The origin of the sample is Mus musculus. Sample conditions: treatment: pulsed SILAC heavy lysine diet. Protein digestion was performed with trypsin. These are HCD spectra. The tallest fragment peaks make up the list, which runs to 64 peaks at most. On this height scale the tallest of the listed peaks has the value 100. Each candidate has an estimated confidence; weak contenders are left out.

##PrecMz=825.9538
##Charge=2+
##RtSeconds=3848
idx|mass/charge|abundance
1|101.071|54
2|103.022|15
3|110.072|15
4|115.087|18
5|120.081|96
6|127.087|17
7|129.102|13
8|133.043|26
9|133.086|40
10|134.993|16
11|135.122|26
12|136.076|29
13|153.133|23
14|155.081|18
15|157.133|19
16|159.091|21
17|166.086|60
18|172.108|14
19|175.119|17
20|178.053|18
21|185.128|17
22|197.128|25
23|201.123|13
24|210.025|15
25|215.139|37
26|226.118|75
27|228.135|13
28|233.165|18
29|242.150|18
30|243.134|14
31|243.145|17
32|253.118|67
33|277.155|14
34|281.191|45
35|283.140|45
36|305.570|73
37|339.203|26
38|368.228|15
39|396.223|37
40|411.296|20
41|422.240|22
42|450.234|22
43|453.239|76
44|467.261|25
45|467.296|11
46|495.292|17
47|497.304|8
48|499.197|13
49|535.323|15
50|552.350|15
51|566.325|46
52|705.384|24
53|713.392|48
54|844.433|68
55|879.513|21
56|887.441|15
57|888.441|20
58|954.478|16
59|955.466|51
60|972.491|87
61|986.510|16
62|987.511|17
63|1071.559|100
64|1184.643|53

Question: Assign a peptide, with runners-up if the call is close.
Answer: LAGPQLVQMFIGDGAK[Label:13C(6)], probability 0.99

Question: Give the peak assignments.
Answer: Q immonium 101.071 | F immonium 120.081 | internal GP-CO 127.087 | y1-H2O 135.122 | y1 153.133 | internal GP 155.081 | a2 157.133 | b2 185.128 | internal PQ 226.118 | internal VQ 228.135 | b3 242.150 | y3 281.191 | internal GPQ 283.140 | b4 339.203 | y4 396.223 | b5-NH3 450.234 | y5 453.239 | b5 467.261 | y6 566.325 | y13++ 705.384 | y7 713.392 | y8 844.433 | y9-H2O 954.478 | y9-NH3 955.466 | y9 972.491 | y10 1071.559 | y11 1184.643

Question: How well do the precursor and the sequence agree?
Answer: theoretical_mz=825.9526; error=+1.5 ppm.

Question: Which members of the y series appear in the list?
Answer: y1, y3, y4, y5, y6, y7, y8, y9, y10, y11 and y13.

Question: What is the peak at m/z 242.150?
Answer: The ion observed at m/z 242.150 is b3. It represents the first 3 residues (LAG), charge 1+.

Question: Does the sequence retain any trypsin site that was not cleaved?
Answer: Zero.